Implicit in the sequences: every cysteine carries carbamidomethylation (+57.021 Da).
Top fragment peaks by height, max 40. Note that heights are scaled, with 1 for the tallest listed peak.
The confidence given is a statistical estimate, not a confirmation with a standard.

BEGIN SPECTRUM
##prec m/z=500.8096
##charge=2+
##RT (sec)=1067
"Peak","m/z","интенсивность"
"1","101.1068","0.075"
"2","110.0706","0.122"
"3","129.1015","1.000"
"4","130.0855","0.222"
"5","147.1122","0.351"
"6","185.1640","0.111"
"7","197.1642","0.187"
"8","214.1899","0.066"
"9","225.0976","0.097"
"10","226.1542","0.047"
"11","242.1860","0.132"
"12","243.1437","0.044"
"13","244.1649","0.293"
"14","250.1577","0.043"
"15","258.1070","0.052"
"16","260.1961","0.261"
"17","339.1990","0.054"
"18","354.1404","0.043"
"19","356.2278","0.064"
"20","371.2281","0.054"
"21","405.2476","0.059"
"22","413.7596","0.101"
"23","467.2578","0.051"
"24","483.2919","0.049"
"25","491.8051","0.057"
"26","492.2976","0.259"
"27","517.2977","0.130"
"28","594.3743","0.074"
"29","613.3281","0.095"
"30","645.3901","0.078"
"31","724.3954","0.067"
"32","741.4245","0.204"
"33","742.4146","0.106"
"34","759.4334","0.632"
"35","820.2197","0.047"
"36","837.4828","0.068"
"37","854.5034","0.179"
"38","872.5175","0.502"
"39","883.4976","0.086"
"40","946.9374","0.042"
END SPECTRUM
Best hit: KINKQELK
Confidence: 99%
Formula: C44H81N13O13; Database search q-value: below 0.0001; Source protein: Metal dependent phosphohydrolase (Fjoh_4928, A5FA42); Position in protein: 193-200; Taxon: Flavobacterium johnsoniae; Observed mass: 999.605 Da; Stretches of unproven order: Q5-E6
Peaks accounted for:
101.11: a1
129.10: y1-H2O
130.09: y1-NH3
147.11: y1
214.19: a2
242.19: b2
243.14: int(NK)
258.11: int(QE)
260.20: y2
339.20: b3-NH3
356.23: b3
371.23: y3-H2O
491.81: precursor-H2O^2
492.30: precursor-NH3^2
517.30: y4
594.37: b5-H2O
645.39: y5
724.40: b6-NH3
741.42: b6
759.43: y6
837.48: b7-NH3
854.50: b7
872.52: y7

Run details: Species: Flavobacterium johnsoniae UW101. Conditions of this sample: strain: UW101; extract: SDS-PAGE gel bands, trypsin digest. Digest: trypsin. The spectra were recorded on Orbitrap Fusion Lumos.